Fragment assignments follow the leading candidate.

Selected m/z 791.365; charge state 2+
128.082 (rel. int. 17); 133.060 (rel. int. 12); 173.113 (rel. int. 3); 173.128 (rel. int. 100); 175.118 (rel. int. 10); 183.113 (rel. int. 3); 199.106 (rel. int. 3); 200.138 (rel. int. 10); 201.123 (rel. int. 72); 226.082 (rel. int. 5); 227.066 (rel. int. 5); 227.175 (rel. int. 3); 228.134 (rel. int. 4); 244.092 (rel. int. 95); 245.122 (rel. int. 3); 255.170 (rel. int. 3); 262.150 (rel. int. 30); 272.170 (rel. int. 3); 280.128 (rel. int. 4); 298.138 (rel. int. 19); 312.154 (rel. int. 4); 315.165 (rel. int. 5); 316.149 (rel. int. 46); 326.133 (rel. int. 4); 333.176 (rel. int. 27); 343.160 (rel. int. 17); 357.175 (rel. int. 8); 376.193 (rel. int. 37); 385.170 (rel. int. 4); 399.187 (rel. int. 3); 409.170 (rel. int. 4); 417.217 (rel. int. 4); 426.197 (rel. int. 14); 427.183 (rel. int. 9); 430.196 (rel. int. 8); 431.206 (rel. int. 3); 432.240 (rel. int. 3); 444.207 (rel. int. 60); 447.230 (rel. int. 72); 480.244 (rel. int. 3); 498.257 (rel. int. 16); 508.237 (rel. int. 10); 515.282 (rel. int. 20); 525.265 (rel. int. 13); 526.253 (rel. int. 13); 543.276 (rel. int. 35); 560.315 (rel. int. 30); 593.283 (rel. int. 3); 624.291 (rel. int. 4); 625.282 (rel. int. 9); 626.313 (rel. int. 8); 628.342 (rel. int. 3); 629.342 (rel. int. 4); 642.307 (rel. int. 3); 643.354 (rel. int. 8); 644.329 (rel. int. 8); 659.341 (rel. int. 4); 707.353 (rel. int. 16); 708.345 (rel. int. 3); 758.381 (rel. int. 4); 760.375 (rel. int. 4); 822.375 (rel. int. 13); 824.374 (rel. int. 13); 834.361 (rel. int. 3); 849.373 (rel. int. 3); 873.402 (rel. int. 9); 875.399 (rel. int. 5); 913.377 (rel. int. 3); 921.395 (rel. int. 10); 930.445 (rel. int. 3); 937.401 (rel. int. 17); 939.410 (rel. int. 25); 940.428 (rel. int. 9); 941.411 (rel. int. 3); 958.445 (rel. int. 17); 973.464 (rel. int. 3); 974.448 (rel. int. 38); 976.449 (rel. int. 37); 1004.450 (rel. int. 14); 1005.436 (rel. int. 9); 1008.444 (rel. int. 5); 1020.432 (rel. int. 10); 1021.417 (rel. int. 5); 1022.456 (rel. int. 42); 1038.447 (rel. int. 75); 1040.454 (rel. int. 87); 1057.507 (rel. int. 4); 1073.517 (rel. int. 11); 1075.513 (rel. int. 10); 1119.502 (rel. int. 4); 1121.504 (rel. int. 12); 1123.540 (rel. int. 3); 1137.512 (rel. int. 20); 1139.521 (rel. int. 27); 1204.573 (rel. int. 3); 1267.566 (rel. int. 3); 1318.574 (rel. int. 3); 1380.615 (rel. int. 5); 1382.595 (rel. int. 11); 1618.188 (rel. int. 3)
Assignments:
* 173.128 = a2
* 447.230 = y4
* 201.123 = b2
* 444.207 = b4
* 316.149 = b3
* 376.193 = y3
* 543.276 = b5
* 262.150 = y2
* 560.315 = y5
* 515.282 = a5
* 298.138 = b3-H2O
* 343.160 = internal DQV
* 426.197 = b4-H2O
* 526.253 = b5-NH3
* 525.265 = b5-H2O
* 175.118 = y1
* 427.183 = b4-NH3
* 626.313 = b6-H2O
* 357.175 = internal LDQ
* 644.329 = b6
* 1380.615 = y12
* 624.291 = y11-H2O^2
* 183.113 = b2-H2O
* 245.122 = y2-NH3
Possible sequences:
#1 SLDQVTDMMIANSR selected as M+1, high
Modifications: none
Chemical formula: C63H109N19O24S2
Monoisotopic mass: 1579.7334 Da
Share of listed intensity explained: 41%
Protein match: Partitioning defective 6 homolog beta (PARD6B, Q9BYG5)
Taxon: Homo sapiens

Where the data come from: The sample was prepared from Homo sapiens. Digested with trypsin. Frag. method: HCD.